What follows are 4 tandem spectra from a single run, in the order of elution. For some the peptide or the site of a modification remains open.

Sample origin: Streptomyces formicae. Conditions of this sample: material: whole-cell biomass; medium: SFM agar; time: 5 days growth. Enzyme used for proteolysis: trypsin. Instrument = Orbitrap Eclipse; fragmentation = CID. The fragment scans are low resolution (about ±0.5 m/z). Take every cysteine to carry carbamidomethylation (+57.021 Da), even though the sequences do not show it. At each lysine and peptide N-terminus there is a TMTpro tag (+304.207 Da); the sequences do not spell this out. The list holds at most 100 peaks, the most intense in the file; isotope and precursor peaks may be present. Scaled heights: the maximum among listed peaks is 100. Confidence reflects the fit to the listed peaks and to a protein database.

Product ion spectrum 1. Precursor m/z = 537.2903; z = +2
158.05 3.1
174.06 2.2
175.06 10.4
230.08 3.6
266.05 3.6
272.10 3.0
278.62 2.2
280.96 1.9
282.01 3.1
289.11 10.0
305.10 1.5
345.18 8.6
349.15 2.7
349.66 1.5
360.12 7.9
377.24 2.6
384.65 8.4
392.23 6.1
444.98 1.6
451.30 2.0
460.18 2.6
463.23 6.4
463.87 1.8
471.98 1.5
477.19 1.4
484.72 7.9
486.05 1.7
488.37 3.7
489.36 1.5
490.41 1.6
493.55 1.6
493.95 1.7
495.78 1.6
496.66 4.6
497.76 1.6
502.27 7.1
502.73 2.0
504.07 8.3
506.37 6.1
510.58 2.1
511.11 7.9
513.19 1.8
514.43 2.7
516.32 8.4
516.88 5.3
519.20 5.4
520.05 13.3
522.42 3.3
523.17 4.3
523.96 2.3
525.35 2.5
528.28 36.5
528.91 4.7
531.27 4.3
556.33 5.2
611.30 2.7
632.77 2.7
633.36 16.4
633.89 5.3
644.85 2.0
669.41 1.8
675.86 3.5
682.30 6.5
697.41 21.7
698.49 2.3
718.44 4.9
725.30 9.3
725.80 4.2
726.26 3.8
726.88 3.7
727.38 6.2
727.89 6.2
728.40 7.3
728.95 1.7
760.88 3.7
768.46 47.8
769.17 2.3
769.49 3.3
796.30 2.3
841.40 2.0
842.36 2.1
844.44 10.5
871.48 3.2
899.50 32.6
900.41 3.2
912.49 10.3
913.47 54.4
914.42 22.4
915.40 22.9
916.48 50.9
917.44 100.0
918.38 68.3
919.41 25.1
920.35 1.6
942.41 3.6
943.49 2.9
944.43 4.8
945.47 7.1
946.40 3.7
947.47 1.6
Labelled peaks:
| m/z | ion |
|---|---|
| 175.06 | y1 +R |
| 377.24 | y3 +AM |
| 611.30 | y5 +AY |
| 682.30 | y6 +A |
| 392.23 | b1 +S |
| 463.23 | b2 +A |
| 697.41 | b4 +AY |
| 768.46 | b5 +A |
| 899.50 | b6 +M |
| 289.11 | y2-NH3 |
| 516.32 | b3-H2O |
| 506.37 | a3 |
| 528.28 | precursor-H2O^2 |
| 698.49 | b4+i |
| 900.41 | b6+i |
Peptide call: SAAYAMR
Probability: 0.95
Protein match: S-adenosylmethionine synthase (metK, A0ABY3WMX8)
Protein's organism: Streptomyces formicae
Measured neutral mass: 1072.566 Da

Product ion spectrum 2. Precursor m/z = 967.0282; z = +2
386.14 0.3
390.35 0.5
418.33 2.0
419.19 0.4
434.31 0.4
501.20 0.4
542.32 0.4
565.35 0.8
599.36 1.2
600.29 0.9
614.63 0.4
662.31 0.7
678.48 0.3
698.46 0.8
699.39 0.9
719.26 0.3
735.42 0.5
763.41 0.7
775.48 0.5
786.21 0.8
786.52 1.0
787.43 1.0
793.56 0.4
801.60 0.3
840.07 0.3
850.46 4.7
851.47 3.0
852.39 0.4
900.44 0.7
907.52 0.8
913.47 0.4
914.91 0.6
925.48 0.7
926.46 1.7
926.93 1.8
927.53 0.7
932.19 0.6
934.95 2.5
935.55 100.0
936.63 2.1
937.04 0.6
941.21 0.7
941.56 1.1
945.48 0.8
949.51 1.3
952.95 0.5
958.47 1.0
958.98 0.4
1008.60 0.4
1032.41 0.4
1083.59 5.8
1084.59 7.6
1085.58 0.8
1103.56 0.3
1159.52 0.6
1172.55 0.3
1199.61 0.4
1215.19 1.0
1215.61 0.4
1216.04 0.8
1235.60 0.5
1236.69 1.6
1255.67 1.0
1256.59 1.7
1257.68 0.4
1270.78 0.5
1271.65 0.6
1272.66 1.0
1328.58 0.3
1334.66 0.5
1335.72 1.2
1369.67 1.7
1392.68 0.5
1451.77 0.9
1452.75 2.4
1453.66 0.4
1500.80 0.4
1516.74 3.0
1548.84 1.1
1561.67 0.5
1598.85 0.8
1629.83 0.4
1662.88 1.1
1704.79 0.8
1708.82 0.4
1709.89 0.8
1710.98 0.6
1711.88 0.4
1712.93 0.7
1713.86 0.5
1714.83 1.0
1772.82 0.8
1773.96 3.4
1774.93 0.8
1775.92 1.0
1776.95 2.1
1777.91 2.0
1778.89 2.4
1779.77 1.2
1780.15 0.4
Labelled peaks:
| m/z | ion |
|---|---|
| 1083.59 | y11 |
| 418.33 | b1 +L |
| 850.46 | b5 |
| 419.19 | b1+i |
| 851.47 | b5+i |
Peptide call: LM[Oxidation]LGDGTNIVGGVNPR
Probability: 0.60
Measured neutral mass: 1932.042 Da

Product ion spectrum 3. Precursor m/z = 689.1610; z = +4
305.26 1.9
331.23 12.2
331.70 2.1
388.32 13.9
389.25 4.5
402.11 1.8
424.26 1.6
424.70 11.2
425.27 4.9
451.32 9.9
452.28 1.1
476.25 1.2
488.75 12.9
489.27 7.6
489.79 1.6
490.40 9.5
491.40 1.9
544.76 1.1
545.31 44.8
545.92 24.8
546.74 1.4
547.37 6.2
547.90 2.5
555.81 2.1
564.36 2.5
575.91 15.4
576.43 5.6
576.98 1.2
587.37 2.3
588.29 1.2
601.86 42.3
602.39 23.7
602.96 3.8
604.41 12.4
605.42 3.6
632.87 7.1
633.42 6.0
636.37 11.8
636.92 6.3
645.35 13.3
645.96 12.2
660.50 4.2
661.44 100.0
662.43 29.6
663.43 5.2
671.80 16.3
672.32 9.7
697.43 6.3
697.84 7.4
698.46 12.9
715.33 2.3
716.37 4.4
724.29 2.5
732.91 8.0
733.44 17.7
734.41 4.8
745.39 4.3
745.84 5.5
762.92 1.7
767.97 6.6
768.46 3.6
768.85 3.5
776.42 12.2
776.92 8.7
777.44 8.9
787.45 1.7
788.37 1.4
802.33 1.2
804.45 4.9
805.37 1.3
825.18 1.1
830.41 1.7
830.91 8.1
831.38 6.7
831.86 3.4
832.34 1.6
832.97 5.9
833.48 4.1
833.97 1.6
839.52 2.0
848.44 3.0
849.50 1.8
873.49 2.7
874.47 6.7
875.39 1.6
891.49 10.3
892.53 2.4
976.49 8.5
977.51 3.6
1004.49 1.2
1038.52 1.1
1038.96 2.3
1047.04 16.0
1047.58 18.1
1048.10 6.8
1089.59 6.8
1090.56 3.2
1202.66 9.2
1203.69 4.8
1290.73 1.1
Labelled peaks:
| m/z | ion |
|---|---|
| 451.32 | y1 +K |
| 564.36 | y2 +I |
| 661.44 | y3 +P |
| 331.23 | y3^2 |
| 575.91 | y5^2 +GK |
| 733.44 | y8^2 +AEN |
| 776.42 | y9^2 +S |
| 832.97 | y10^2 +I |
| 848.44 | b5 |
| 976.49 | b6 +Q |
| 1089.59 | b7 +L |
| 545.31 | b7^2 |
| 1202.66 | b8 +I |
| 601.86 | b8^2 |
| 645.35 | b9^2 +S |
| 745.39 | b11^2 +AE |
| 830.91 | b13^2 +NG |
| 1047.58 | b14^2 +K |
| 671.80 | b10-H2O^2 |
| 452.28 | y1+i |
| 662.43 | y3+i |
| 849.50 | b5+i |
| 977.51 | b6+i |
| 1090.56 | b7+i |
| 1203.69 | b8+i |
Peptide call: TEEIAQLISAENGKPIK
Probability: 0.99
Protein match: Aldehyde dehydrogenase family protein (KY5_5834, A0A291QGX0)
Protein's organism: Streptomyces formicae
Measured neutral mass: 2752.615 Da

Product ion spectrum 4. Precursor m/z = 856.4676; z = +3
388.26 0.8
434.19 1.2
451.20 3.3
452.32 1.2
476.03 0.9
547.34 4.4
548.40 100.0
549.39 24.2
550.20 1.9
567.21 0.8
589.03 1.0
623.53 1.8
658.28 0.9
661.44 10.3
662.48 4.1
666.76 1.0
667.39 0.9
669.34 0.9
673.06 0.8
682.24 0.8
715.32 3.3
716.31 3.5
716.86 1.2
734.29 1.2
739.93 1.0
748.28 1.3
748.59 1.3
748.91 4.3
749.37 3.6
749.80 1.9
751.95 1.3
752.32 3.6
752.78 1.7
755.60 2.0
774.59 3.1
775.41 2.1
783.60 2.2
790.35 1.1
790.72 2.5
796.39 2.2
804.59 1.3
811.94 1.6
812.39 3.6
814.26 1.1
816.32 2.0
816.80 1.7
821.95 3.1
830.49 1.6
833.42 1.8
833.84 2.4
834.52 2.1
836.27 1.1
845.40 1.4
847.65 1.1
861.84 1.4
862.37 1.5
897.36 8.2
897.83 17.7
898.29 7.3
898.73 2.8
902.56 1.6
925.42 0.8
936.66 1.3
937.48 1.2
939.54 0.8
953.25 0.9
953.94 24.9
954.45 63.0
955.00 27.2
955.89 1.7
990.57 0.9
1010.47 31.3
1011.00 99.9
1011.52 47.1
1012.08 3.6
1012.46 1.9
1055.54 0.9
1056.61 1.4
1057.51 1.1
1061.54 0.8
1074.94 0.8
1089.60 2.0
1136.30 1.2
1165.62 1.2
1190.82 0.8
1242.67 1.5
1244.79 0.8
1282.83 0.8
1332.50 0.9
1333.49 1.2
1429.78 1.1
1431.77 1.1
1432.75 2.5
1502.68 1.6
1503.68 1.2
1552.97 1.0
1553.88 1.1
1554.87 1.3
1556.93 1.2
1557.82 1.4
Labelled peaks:
| m/z | ion |
|---|---|
| 451.20 | y1 +K |
| 548.40 | y2 +P |
| 661.44 | y3 +L |
| 774.59 | y4 +L |
| 796.39 | y12^2 |
| 1011.52 | y16^2 |
| 547.34 | b2 +EI |
| 816.32 | b5 +GPD |
| 897.83 | b14^2 |
| 954.45 | b15^2 +L |
| 1010.47 | b16^2 +L |
| 452.32 | y1+i |
| 549.39 | y2+i |
| 662.48 | y3+i |
Peptide call: EIGPDCCPVVAYGALLPK
Probability: 0.99
Protein match: Methionyl-tRNA formyltransferase (fmt, A0A291Q3C6)
Protein's organism: Streptomyces formicae
Measured neutral mass: 2566.381 Da